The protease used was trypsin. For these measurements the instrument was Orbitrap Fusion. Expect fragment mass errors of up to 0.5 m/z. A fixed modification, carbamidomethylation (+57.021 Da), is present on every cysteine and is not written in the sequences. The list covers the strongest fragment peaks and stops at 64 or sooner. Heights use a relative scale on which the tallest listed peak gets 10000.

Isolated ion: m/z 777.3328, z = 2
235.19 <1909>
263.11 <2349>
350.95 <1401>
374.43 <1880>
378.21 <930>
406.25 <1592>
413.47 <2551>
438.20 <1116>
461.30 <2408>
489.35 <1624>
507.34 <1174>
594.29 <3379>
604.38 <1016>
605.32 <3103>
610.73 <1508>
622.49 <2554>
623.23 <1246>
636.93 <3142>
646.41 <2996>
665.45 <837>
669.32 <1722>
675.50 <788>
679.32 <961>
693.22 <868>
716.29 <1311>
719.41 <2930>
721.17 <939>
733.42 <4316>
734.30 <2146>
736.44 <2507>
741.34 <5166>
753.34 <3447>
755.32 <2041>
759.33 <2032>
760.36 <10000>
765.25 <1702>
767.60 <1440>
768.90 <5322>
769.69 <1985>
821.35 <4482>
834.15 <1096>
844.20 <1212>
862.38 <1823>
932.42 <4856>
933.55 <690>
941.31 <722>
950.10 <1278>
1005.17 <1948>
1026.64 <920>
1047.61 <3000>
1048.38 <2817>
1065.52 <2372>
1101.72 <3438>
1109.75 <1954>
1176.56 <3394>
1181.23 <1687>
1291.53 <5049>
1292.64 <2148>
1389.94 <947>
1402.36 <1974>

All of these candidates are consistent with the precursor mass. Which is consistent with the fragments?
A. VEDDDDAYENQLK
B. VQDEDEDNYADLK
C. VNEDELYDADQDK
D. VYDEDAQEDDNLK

It's D: VYDEDAQEDDNLK. Matching b and y ions: 2 for A, 1 for B, 1 for C and 17 for D.

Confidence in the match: 99%
Matched peaks:
374.43 → y3
489.35 → y4
604.38 → y5
733.42 → y6
932.42 → y8
1047.61 → y9
1176.56 → y10
1291.53 → y11
646.41 → y11²⁺
263.11 → b2
378.21 → b3
507.34 → b4
622.49 → b5
693.22 → b6
821.35 → b7
1065.52 → b9
716.29 → y6-NH3
675.50 → b6-H2O
235.19 → a2
594.29 → a5
734.30 → y6+i
933.55 → y8+i
1292.64 → y11+i